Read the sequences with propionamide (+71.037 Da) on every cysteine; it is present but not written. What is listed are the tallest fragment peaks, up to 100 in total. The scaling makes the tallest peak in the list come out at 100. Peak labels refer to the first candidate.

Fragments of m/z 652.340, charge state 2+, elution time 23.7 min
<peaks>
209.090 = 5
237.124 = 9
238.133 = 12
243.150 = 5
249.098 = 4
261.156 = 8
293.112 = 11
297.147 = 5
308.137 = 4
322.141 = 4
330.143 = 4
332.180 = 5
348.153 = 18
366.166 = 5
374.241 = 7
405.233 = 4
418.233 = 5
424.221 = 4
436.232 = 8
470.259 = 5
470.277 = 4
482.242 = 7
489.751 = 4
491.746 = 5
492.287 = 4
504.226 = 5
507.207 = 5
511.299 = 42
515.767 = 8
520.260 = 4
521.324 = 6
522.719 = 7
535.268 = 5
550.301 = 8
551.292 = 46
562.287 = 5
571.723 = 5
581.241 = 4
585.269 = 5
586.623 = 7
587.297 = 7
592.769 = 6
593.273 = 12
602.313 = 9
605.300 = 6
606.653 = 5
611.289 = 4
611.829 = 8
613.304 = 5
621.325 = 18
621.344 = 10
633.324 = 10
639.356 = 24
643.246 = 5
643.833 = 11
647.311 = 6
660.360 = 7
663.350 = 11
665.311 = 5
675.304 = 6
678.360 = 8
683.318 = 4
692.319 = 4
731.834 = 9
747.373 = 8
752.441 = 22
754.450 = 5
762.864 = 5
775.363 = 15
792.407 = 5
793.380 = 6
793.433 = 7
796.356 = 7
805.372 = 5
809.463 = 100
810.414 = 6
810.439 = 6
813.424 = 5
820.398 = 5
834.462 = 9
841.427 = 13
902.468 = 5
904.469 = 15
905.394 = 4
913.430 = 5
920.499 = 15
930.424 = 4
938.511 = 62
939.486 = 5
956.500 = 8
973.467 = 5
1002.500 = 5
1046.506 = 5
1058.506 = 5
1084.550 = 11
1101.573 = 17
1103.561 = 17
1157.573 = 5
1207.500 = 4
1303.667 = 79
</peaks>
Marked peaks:
y2 +NK	261.16
y3 +L	374.24
y4 +H	511.30
y5 +Q	639.36
y6 +L	752.44
y7 +G	809.46
y7²⁺	405.23
y8 +E	938.51
y9 +Y	1101.57
y9²⁺	551.29
b3 +TTY	366.17
b6 +EGL	665.31
b7 +Q	793.38
b8 +H	930.42
b10 +LN	1157.57
y8-H2O	920.50
y9-NH3	1084.55
b3-H2O	348.15
b6-H2O	647.31
b7-H2O	775.36
precursor-NH3²⁺	643.83
precursor	1303.67
int. YE	293.11
int. GLQH	436.23
Shortlist: {"TTYEGLQHLNK": 0.99}
PTMs: none | Elemental formula: C57H90N16O19 | Calculated monoisotopic mass: 1302.6568 Da | Cleavages seen: 9 of 10 | Source protein: Protein FAM81A (FAM81A, Q8TBF8) | Position in protein: 152-162 | Organism: Homo sapiens | Precursor neutral mass: 1302.665 Da | Order not shown by the fragments: none

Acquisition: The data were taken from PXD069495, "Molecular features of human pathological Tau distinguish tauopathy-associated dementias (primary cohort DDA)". Taxonomy: Homo sapiens. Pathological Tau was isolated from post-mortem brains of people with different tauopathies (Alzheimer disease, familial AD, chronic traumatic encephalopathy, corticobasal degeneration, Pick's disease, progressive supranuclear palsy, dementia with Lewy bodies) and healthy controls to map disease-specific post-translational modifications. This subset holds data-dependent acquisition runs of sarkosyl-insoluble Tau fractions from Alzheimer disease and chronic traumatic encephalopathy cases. Recorded for this sample: material: cerebral cortex; clinical group: Alzheimer disease; extract: sarkosyl-insoluble fraction. Proteins were subjected to digestion with trypsin. Instrument = timsTOF Pro.